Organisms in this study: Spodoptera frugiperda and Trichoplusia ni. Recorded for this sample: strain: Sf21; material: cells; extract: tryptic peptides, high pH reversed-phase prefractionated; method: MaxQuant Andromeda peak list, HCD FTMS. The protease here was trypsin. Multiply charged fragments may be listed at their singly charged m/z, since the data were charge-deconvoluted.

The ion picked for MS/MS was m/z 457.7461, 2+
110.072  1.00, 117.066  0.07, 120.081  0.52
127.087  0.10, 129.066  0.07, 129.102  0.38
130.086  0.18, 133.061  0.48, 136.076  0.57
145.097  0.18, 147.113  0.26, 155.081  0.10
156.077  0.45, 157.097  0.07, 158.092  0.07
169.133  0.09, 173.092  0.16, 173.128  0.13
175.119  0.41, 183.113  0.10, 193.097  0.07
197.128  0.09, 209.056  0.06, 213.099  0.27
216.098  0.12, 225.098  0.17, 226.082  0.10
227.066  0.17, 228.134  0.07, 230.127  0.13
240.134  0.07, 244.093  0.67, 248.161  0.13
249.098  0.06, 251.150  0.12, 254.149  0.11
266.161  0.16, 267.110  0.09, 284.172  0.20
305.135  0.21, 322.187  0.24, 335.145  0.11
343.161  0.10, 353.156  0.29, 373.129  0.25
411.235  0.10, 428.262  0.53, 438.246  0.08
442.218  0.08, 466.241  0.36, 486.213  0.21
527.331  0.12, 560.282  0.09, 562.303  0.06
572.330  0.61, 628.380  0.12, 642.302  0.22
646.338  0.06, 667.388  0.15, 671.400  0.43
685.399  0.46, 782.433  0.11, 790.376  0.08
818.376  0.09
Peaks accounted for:
175.119	y1
322.187	y2
572.330	y4
671.400	y5
244.093	b2
343.161	b3
158.092	y1-NH3
442.218	y3-NH3
782.433	y6-NH3
226.082	b2-H2O
227.066	b2-NH3
216.098	a2
110.072	immonium H
120.081	immonium F
Proposed sequence: DQVLHFR 85%
Molecular formula: C41H63N13O11; Cleavages seen: 4 of 6; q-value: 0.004; Neutral mass: 913.478 Da; Order taken from the database: D1-Q2, L4-H5